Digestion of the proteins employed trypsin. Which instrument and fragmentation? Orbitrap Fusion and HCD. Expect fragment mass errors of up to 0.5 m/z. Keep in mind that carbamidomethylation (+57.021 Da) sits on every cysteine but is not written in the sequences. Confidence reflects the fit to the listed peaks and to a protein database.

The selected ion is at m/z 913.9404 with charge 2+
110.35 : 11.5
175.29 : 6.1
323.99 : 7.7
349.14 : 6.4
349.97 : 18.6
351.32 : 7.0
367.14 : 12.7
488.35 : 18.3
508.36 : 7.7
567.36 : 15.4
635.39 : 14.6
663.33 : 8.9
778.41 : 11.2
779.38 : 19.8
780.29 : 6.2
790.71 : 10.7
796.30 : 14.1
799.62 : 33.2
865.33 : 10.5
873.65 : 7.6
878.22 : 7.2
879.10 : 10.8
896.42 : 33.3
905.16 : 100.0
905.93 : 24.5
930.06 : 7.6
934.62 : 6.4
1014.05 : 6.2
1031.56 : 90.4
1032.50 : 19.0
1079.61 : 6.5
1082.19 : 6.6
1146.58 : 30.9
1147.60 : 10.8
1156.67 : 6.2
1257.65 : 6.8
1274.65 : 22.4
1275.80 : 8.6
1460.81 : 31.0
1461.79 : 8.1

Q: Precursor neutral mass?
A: Using (m/z − 1.00728) × 2, the mass is 1825.866 Da.

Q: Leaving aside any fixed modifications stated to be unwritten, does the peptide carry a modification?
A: Modifications to report: none.

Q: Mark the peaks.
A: precursor-18^2 at 905.16, y8 at 1031.56, y12^2 at 799.62, y11 at 1460.81, y9 at 1146.58, y10 at 1274.65, b6-17 at 779.38, y8 M+1 at 1032.50, b3-17 at 349.97, y4 at 488.35, y5 at 635.39, b6 at 796.30, b3 at 367.14, H immonium at 110.35, b6-18 at 778.41, y9 M+1 at 1147.60, a7 at 865.33, b5-18 at 663.33, y10 M+1 at 1275.80, y11 M+1 at 1461.79, y10-17 at 1257.65, b8 at 1079.61, b3-18 at 349.14, y7 at 934.62, b6-17 M+1 at 780.29, y1 at 175.29

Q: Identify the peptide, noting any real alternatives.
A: QTHWQDPWLFAQNR (0.99)

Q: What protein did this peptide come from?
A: CoA ester lyase (mclA, P71503), residues 199 to 212.

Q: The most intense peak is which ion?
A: The peak at m/z 905.16 belongs to precursor-18^2, i.e. the whole peptide after loss of water.